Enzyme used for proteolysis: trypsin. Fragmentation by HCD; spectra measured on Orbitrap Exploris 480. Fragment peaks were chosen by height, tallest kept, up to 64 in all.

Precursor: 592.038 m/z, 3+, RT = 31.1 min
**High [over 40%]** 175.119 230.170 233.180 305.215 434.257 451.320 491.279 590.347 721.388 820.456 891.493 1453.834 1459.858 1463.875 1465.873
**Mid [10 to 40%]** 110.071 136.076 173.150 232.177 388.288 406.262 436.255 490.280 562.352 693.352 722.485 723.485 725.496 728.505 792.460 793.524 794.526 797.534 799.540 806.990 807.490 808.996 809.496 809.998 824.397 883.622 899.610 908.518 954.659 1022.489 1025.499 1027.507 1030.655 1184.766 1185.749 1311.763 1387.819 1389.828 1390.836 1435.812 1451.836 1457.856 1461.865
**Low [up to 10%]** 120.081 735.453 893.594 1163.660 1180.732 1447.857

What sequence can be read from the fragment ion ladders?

Neutral precursor mass: 1773.092 Da, from m/z 592.038 at charge 3+.

Stepping through the y ions from the C-terminus, beginning from water plus a proton (19.018):
y1 451.320: +432.302 = K(+304.21)
y2 883.622: +432.302 = K(+304.21)
y3 954.659: +71.037 = A
y5 1184.766: +230.107 = a gap that may be E + T, or M + V (this step gives no order)
MH+ - last y ion: 589.33 = a gap that may be E + R, after taking off the terminal +304.21 (this step gives no order)

b ladder from the N-terminus, baseline proton = 1.007:
b1 434.257: +433.250 = E with the terminal +304.21
b2 491.279: +57.022 = G
b3 590.347: +99.068 = V
b4 721.388: +131.041 = M
b5 820.456: +99.068 = V
b6 891.493: +71.037 = A
What is left from the last b ion to MH+ less water: 864.60 = tentatively K(+304.21) + K(+304.21)

With a calculated mass of 1773.100 Da, [TMTpro]-EGVMVAK[TMTpro]K[TMTpro] is the matched peptide.

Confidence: very strong, 99%
Labelled peaks: 305.215 (intact tag), 406.262 (a1), 434.257 (b1), 451.320 (y1), 491.279 (b2), 562.352 (a3), 590.347 (b3), 721.388 (b4), 792.460 (a5), 820.456 (b5), 883.622 (y2), 891.493 (b6), 954.659 (y3), 1184.766 (y5)